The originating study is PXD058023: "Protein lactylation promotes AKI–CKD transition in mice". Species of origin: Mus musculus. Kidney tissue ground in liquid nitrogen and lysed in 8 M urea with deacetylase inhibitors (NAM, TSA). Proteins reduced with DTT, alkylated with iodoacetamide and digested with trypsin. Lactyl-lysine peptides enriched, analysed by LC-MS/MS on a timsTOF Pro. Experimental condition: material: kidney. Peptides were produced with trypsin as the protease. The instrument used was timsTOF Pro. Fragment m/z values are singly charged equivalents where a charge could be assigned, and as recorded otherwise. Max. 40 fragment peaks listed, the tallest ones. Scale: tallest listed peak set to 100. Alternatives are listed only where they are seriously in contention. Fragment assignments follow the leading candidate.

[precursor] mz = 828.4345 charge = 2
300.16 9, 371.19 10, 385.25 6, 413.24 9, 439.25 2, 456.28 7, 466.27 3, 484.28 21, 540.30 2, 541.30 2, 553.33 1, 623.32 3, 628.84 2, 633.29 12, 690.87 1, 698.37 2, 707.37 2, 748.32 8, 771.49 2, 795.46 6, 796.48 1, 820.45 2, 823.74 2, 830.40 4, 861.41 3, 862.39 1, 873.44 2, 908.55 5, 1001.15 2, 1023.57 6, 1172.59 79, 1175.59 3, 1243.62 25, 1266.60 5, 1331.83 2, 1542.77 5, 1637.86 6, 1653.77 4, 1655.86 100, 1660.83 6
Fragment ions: y5+ = 633.29, y6+ = 748.32, y7+ = 861.41, y9+ = 1172.59, y10+ = 1243.62, y12++ = 707.37, y13+ = 1542.77, b3+ = 300.16, b4+ = 413.24, b5+ = 484.28, b7+ = 795.46, b8+ = 908.55, b9+ = 1023.57, y12-H2O++ = 698.37, b5-H2O+ = 466.27, a4+ = 385.25, a5+ = 456.28, p+ = 1655.86, internal-EGLA = 371.19, internal-PK(+86.04)LD = 540.30
Putative peptide: IEGLAPK(+86.04)LDPEEMK
Reliability: 0.90
Other candidates: nothing close
Modified residues: hydroxyisobutyrylation on K7 | Chemical formula: C73H122N16O25S | Bonds covered: 8 of 13 | From protein: Mitochondrial import receptor subunit TOM5 homolog (Tomm5, B1AXP6) | Protein's organism: Mus musculus | Measured neutral mass: 1654.854 Da | Order taken from the database: P6-K7, P10-K14